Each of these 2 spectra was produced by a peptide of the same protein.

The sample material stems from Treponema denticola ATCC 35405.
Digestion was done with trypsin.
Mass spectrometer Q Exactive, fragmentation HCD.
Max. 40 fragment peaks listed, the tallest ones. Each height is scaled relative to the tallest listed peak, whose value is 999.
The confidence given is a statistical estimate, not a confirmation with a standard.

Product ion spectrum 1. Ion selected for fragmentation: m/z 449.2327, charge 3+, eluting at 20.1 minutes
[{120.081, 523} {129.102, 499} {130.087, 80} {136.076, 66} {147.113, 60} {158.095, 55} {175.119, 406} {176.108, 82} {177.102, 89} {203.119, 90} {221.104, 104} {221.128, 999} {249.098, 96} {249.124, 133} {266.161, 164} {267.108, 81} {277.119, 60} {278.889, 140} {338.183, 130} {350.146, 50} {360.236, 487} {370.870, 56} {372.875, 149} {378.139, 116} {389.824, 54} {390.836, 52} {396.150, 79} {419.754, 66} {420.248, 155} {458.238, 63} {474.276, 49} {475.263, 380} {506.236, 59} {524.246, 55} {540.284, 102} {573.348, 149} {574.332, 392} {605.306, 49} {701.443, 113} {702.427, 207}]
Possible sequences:
1) TFEEHKVN(+0.98)GKR: 99%
Ions assigned:
175.119,y1
360.236,y3
475.263,y4
574.332,y5
702.427,y6
420.248,y7++
249.124,b2
158.095,y1-NH3
458.238,y4-NH3
540.284,y9-H2O++
221.128,a2
249.098,int EH-H2O
266.161,int HK
267.108,int EH
277.119,int FE
378.139,int EEH-H2O
396.150,int EEH
524.246,int EEHK
120.081,Imm-F

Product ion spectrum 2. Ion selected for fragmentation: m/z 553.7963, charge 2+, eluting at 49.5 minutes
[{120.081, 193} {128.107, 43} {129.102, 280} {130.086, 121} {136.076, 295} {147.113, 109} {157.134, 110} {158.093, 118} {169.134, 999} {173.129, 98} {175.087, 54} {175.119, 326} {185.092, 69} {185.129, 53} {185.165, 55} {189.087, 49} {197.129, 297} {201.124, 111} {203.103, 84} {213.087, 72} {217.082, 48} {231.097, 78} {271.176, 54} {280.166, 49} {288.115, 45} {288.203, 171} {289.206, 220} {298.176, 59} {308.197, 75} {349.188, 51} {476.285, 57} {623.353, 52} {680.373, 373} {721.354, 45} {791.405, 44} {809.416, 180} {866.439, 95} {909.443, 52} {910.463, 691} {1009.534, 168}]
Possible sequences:
1) PVTEGFTSIR: 99%
Ions assigned:
175.119,y1
288.203,y2
476.285,y4
623.353,y5
680.373,y6
809.416,y7
910.463,y8
1009.534,y9
197.129,b2
298.176,b3
158.093,y1-NH3
271.176,y2-NH3
791.405,y7-H2O
280.166,b3-H2O
169.134,a2
173.129,int VT-CO
189.087,int TS
201.124,int VT
203.103,int TE-CO
213.087,int TE-H2O
231.097,int TE
120.081,Imm-F

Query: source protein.
methylaspartate ammonia-lyase (TDE_2235, Q73KI3).

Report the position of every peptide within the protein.
PVTEGFTSIR (38-47), TFEEHKVNGKR (115-125).

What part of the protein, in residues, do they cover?
Coverage: 21 of 412 residues, 5%.